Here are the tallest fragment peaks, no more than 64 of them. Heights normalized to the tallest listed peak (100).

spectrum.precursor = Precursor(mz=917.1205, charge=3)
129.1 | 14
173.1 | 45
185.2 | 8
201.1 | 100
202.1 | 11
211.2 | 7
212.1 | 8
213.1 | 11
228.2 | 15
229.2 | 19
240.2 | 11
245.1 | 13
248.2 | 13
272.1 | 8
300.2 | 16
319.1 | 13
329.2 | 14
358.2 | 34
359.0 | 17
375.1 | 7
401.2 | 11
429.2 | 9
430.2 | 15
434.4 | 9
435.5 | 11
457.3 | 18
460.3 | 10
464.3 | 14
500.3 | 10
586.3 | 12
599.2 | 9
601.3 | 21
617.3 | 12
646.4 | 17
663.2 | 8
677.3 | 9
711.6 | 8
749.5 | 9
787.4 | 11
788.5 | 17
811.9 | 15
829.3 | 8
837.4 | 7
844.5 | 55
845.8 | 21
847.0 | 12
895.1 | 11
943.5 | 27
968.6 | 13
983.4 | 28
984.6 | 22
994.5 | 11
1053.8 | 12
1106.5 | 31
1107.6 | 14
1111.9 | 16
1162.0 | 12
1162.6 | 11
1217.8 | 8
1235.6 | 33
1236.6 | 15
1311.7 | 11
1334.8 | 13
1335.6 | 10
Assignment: AEVQTDGNFVLYTAEKPVWHTDTK - 99%
PTMs: none; Chemical formula: C124H185N31O40; Calculated monoisotopic mass: 2748.3395 Da; Intensity explained: 38%; Bond coverage: 11 of 23; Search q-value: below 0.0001; Measured neutral mass: 2748.340 Da
Labelled peaks: y2 248.2; y4 464.3; y5 601.3; y6 787.4; y8 983.4; y11 1311.7; y13^2 788.5; y18^2 1053.8; y20^2 1162.0; b2 201.1; b3 300.2; y1-H2O 129.1; a2 173.1; y14^2 or y22-H2O^3 844.5; y8 iso1 984.6

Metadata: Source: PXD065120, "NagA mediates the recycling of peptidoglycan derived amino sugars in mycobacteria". Species of origin: Mycolicibacterium smegmatis. Experimental condition: material: whole cells; medium: Middlebrook 7H9; time: mid-exponential phase (OD600 0.8); genotype: wild type. Enzymatic digestion was performed using trypsin. Acquisition instrument: Orbitrap Fusion. Expect fragment mass errors of up to 0.5 m/z.